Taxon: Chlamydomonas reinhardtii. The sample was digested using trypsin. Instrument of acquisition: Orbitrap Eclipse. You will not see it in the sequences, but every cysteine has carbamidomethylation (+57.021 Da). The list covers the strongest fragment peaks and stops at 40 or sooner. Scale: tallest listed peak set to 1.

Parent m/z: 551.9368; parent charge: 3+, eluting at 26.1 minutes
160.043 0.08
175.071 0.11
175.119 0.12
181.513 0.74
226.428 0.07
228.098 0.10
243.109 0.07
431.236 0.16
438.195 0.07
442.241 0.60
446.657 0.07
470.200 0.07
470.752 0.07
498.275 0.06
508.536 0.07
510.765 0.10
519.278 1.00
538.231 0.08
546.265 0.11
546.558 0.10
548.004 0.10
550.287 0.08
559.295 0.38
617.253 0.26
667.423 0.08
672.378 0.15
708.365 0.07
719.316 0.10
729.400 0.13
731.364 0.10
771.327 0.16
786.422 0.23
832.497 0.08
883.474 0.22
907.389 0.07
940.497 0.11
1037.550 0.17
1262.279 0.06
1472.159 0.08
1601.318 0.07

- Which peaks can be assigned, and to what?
  175.071 = b2, 175.119 = y1, 228.098 = b3-H2O, 243.109 = internal GGQ, 431.236 = y3, 442.241 = y8²⁺, 470.200 = b6-H2O, 470.752 = y9²⁺, 510.765 = y10-NH3²⁺, 519.278 = y10²⁺, 546.265 = parent-NH3³⁺, 559.295 = y4, 617.253 = b7, 672.378 = y5, 729.400 = y6, 731.364 = y15-H2O²⁺, 771.327 = b9, 786.422 = y7, 883.474 = y8, 907.389 = b11-H2O, 940.497 = y9, 1037.550 = y10

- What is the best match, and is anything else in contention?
  SSAGGQEPGPGGLQQQR - very strong